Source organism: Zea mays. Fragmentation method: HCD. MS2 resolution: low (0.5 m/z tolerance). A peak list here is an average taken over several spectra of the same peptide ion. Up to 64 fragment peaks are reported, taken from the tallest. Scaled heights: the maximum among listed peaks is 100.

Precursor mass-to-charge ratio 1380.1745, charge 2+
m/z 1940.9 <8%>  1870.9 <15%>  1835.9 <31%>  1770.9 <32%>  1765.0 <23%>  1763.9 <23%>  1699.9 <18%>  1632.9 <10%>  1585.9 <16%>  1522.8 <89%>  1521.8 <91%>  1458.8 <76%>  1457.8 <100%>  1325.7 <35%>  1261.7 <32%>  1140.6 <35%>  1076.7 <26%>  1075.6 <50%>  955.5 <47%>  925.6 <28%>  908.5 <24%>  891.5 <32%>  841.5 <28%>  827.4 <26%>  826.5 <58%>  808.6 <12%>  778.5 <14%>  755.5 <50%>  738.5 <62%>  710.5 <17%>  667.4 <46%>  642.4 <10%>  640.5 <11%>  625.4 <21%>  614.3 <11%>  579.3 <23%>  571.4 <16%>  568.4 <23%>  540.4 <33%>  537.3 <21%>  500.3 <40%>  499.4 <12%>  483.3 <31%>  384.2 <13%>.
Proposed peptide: NNEAALAAAVANQPVSVAINGEDM(+15.99)AFR
Estimated probability: 90%
PTMs: oxidation on M24
Theoretical neutral mass: 2758.3344 Da
Share of listed intensity explained: 52%
Order taken from the database: N1-A5, L6-A8, N12-Q13, P14-V15, S16-I19, G21-D23, M24-R27
Marked peaks:
m/z 1940.9 <8%> [unknown]  1870.9 <15%> [unknown]  1835.9 <31%> [unknown]  1770.9 <32%> [unknown]  1765.0 <23%> [y(16) iso1]  1763.9 <23%> [y(16)]  1699.9 <18%> [unknown]  1632.9 <10%> [y(15)-NH3]  1585.9 <16%> [unknown]  1522.8 <89%> [y(14) iso1]  1521.8 <91%> [y(14)]  1458.8 <76%> [unknown]  1457.8 <100%> [unknown]  1325.7 <35%> [y(12)]  1261.7 <32%> [unknown]  1140.6 <35%> [unknown]  1076.7 <26%> [unknown]  1075.6 <50%> [unknown]  955.5 <47%> [y(8)]  925.6 <28%> [b(10)]  908.5 <24%> [b(10)-NH3]  891.5 <32%> [unknown]  841.5 <28%> [y(7)]  827.4 <26%> [b(9) iso1]  826.5 <58%> [b(9)]  808.6 <12%> [unknown]  778.5 <14%> [unknown]  755.5 <50%> [b(8)]  738.5 <62%> [b(8)-NH3]  710.5 <17%> [unknown]  667.4 <46%> [b(7)-NH3]  642.4 <10%> [unknown]  640.5 <11%> [unknown]  625.4 <21%> [unknown]  614.3 <11%> [unknown]  579.3 <23%> [unknown]  571.4 <16%> [unknown]  568.4 <23%> [unknown]  540.4 <33%> [y(4)]  537.3 <21%> [unknown]  500.3 <40%> [b(5)]  499.4 <12%> [unknown]  483.3 <31%> [b(5)-NH3]  384.2 <13%> [unknown].